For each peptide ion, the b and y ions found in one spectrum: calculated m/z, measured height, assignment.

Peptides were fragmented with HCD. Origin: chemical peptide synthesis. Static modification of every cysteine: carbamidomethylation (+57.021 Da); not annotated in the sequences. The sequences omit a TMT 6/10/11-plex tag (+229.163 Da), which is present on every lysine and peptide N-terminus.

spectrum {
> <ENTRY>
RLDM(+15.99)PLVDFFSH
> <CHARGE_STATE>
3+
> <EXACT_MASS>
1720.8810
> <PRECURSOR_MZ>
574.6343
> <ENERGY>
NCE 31
          Product m/z    relative abundance                 label
-----------------------------------------------------------------
              156.077                    59                  y(1)
              243.109                    16                  y(2)
              381.212                   100                b(4)++
              390.177                     5                  y(3)
              486.281                     2                b(6)++
              535.815                     2                b(7)++
              537.246                     6                  y(4)
              593.329                    22                b(8)++
              652.273                     3                  y(5)
              666.863                    15                b(9)++
              740.397                    12               b(10)++
              751.341                     2                  y(6)
              761.418                     4                  b(4)
              783.913                    10               b(11)++
              961.478                    30                  y(8)
}

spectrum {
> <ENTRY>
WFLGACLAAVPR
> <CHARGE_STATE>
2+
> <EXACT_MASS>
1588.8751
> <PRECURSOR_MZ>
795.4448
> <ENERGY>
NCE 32
          Product m/z    relative abundance                 label
-----------------------------------------------------------------
              175.119                    21                  y(1)
              272.172                    45                  y(2)
              371.240                     7                  y(3)
              416.250                    80                  b(1)
              442.277                     7                  y(4)
              513.314                    10                  y(5)
              563.318                    65                  b(2)
              626.398                     5                  y(6)
              676.402                    52                  b(3)
              733.423                    17                  b(4)
              786.429                    37                  y(7)
              804.461                    22                  b(5)
              857.466                    14                  y(8)
              914.488                    81                  y(9)
              964.491                    27                  b(6)
             1027.572                    61                 y(10)
             1077.575                    14                  b(7)
             1148.612                    23                  b(8)
             1174.640                   100                 y(11)
             1219.650                    37                  b(9)
             1318.718                    39                 b(10)
             1415.771                     6                 b(11)
}

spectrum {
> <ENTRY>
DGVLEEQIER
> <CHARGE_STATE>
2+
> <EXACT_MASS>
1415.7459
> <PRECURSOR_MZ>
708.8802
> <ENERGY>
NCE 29
          Product m/z    relative abundance                 label
-----------------------------------------------------------------
              175.119                   100                  y(1)
              304.162                     5                  y(2)
              345.197                    81                  b(1)
              402.219                    10                  b(2)
              417.246                     4                  y(3)
              501.287                    47                  b(3)
              545.304                    51                  y(4)
              614.371                    39                  b(4)
              674.347                    59                  y(5)
              743.414                    76                  b(5)
              803.389                    17                  y(6)
              872.456                    59                  b(6)
              916.473                    41                  y(7)
             1000.515                    51                  b(7)
             1015.542                     9                  y(8)
             1072.563                    76                  y(9)
             1113.599                    27                  b(8)
             1242.641                    70                  b(9)
}

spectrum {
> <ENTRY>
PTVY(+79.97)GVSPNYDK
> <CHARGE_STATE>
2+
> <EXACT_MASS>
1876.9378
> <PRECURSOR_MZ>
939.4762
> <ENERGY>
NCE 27
          Product m/z    relative abundance                 label
-----------------------------------------------------------------
              376.276                   100                  y(1)
              428.271                    18                  b(2)
              491.303                    11                  y(2)
              527.339                    26                  b(3)
              654.366                     8                  y(3)
              770.369                    12                  b(4)
              827.390                     5                  b(5)
              865.462                    32                  y(5)
              926.459                    22                  b(6)
              952.494                    20                  y(6)
             1013.491                    11                  b(7)
             1051.562                     3                  y(7)
             1108.584                     9                  y(8)
             1224.586                     3                  b(9)
             1351.613                     7                  y(9)
             1387.650                     2                 b(10)
             1502.677                    22                 b(11)
}

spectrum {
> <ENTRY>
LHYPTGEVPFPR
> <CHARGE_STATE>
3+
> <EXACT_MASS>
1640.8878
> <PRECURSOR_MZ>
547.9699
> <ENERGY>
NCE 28
          Product m/z    relative abundance                 label
-----------------------------------------------------------------
              175.119                     5                  y(1)
              240.660                    10                b(2)++
              258.650                    16                y(4)++
              272.172                     4                  y(2)
              322.192                    28                b(3)++
              343.254                    11                  b(1)
              370.718                    10                b(4)++
              419.240                     4                  y(3)
              421.242                    18                b(5)++
              449.753                     8                b(6)++
              480.313                    83                  b(2)
              500.267                    96                y(9)++
              514.274                    66                b(7)++
              516.293                   100                  y(4)
              563.808                    27                b(8)++
              581.798                    13               y(10)++
              615.361                    33                  y(5)
              643.377                    93                  b(3)
              744.404                    12                  y(6)
              801.425                    41                  y(7)
              902.473                    29                  y(8)
              999.526                    33                  y(9)
             1027.541                     4                  b(7)
}

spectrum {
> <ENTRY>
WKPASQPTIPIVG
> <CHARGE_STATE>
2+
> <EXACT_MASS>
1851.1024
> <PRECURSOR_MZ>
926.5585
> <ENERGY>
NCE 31
          Product m/z    relative abundance                 label
-----------------------------------------------------------------
              175.108                     2                  y(2)
              288.192                     2                  y(3)
              385.245                    34                  y(4)
              416.250                     1                  b(1)
              498.329                     2                  y(5)
              578.848                    35                b(6)++
              627.374                     5                b(7)++
              677.898                   100                b(8)++
              696.429                     2                  y(7)
              734.440                    99                b(9)++
              773.507                    13                  b(2)
              782.966                     8               b(10)++
              839.508                    18               b(11)++
              941.597                     2                  b(4)
             1028.629                     4                  b(5)
             1156.688                    15                  b(6)
             1354.788                     8                  b(8)
             1467.872                    20                  b(9)
}

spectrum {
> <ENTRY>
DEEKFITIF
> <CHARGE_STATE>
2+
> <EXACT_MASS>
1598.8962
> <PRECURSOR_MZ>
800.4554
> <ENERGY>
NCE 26
          Product m/z    relative abundance                 label
-----------------------------------------------------------------
              279.170                     2                  y(2)
              345.197                     5                  b(1)
              474.240                     5                  b(2)
              480.774                     4                b(4)++
              554.308                    12                b(5)++
              603.282                     5                  b(3)
              610.850                    51                b(6)++
              661.374                    68                b(7)++
              717.916                   100                b(8)++
              960.540                     3                  b(4)
             1107.609                     2                  b(5)
             1126.671                     3                  y(7)
             1220.693                     5                  b(6)
             1255.714                     4                  y(8)
             1321.740                     3                  b(7)
}

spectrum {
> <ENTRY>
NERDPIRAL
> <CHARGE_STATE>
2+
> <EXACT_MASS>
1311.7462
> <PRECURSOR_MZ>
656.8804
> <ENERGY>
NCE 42
          Product m/z    relative abundance                 label
-----------------------------------------------------------------
              132.102                     2                  y(1)
              203.139                     2                  y(2)
              344.213                     6                  b(1)
              359.240                     5                  y(3)
              372.696                    10                b(4)++
              420.756                     3                y(7)++
              473.256                    10                  b(2)
              477.764                     2                b(6)++
              485.277                     1                y(8)++
              555.815                     7                b(7)++
              569.377                   100                  y(5)
              591.333                     2                b(8)++
              629.357                    10                  b(3)
              744.384                    44                  b(4)
              840.505                     1                  y(7)
              954.521                     3                  b(6)
}

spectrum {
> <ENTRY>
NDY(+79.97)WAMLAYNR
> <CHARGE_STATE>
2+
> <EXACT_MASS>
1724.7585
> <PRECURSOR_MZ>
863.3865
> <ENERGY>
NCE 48
          Product m/z    relative abundance                 label
-----------------------------------------------------------------
              175.119                    66                  y(1)
              289.162                    14                  y(2)
              344.213                    40                  b(1)
              452.225                    14                  y(3)
              459.240                   100                  b(2)
              523.262                    16                  y(4)
              636.346                    11                  y(5)
              702.270                    39                  b(3)
              767.387                     7                  y(6)
              838.424                     9                  y(7)
              888.349                    25                  b(4)
              959.386                    33                  b(5)
             1024.503                     4                  y(8)
             1090.427                     6                  b(6)
}

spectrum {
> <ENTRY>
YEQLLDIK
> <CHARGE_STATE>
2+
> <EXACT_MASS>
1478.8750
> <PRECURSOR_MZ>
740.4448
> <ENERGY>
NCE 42
          Product m/z    relative abundance                 label
-----------------------------------------------------------------
              376.276                    57                  y(1)
              393.234                    51                  b(1)
              489.360                   100                  y(2)
              522.276                    64                  b(2)
              604.387                    30                  y(3)
              650.335                    78                  b(3)
              717.471                    26                  y(4)
              763.419                    40                  b(4)
              830.555                    12                  y(5)
              876.503                    15                  b(5)
              958.613                     4                  y(6)
              991.530                    67                  b(6)
             1087.656                     7                  y(7)
             1104.614                     3                  b(7)
}

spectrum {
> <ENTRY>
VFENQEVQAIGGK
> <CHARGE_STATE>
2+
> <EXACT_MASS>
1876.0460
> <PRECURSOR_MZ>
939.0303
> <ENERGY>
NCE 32
          Product m/z    relative abundance                 label
-----------------------------------------------------------------
              329.239                    61                  b(1)
              376.276                    19                  y(1)
              433.297                    23                  y(2)
              476.307                    26                  b(2)
              490.319                   100                  y(3)
              603.403                    39                  y(4)
              605.350                    34                  b(3)
              674.440                    41                  y(5)
              719.393                    20                  b(4)
              802.498                    35                  y(6)
              847.451                    20                  b(5)
              901.567                    26                  y(7)
              976.494                    48                  b(6)
             1030.609                    15                  y(8)
             1075.562                    29                  b(7)
             1158.668                     8                  y(9)
             1203.621                    25                  b(8)
             1272.711                    13                 y(10)
             1274.658                    26                  b(9)
             1387.742                    17                 b(10)
             1401.754                     8                 y(11)
             1444.763                     4                 b(11)
             1501.785                     2                 b(12)
             1548.822                    15                 y(12)
}